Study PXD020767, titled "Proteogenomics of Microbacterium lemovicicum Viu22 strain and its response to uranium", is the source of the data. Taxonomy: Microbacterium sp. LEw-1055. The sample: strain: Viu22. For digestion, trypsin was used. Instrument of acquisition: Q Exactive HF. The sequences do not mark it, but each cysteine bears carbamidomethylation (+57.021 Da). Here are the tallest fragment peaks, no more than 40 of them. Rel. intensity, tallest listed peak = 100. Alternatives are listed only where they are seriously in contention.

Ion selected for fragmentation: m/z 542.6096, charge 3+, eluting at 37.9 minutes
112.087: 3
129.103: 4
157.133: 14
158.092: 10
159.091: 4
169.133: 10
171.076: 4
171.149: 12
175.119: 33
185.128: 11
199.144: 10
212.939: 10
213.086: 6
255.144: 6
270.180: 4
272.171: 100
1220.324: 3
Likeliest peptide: LATSPVSEQTGAPDPR
Confidence in the match: low
Neutral mass: 1624.807 Da
What each peak is: 175.119 = y1, 272.171 = y2, 185.128 = b2, 158.092 = y1-NH3, 255.144 = y2-NH3, 157.133 = a2, 213.086 = int. PD, 112.087 = R-NH3 immonium